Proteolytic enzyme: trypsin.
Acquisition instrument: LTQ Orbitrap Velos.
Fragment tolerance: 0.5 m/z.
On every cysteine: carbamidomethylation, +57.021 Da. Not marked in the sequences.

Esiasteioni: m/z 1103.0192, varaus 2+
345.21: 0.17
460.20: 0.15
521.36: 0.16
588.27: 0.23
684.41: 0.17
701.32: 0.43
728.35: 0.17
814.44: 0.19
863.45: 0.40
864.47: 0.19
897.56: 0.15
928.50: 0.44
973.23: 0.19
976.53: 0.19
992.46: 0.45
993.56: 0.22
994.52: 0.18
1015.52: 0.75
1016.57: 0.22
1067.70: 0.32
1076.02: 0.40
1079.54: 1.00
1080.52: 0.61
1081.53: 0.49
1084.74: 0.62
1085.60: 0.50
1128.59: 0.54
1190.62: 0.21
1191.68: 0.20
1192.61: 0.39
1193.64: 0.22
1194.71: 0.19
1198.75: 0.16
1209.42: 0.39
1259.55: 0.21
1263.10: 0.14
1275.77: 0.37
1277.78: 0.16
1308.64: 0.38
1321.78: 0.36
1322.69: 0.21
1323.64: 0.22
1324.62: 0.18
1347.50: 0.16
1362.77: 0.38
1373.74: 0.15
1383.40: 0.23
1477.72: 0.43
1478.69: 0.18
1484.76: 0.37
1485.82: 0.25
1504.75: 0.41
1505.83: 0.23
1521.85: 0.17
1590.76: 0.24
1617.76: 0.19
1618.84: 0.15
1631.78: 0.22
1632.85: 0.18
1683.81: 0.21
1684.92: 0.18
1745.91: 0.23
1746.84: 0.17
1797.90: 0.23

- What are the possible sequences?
  ADAEDLLDSFLSNILQDCR(+10.01)
Match confidence: confident

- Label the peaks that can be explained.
  345.21 = y2; 460.20 = y3; 588.27 = y4; 684.41 = y5-NH3; 701.32 = y5; 728.35 = b7; 814.44 = y6; 928.50 = y7; 1015.52 = y8; 1016.57 = y8 13C; 1067.70 = y18²⁺; 1128.59 = y9; 1190.62 = b11; 1259.55 = b12-H2O; 1275.77 = y10; 1362.77 = y11; 1373.74 = b13-H2O; 1477.72 = y12; 1478.69 = y12 13C; 1504.75 = b14; 1505.83 = b14 13C; 1590.76 = y13; 1617.76 = b15; 1618.84 = b15 13C; 1745.91 = b16; 1746.84 = b16 13C

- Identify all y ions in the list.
  y2, y3, y4, y5, y6, y7, y8, y9, y10, y11, y12, y13 and y18.

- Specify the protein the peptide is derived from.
  MMS19 nucleotide excision repair protein homolog (MMS19, Q96T76), residues 339 to 357.

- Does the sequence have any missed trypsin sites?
  Count: 0.

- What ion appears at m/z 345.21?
  The peak at m/z 345.21 comes from y2, that is, the last 2 residues (CR), charge 1+.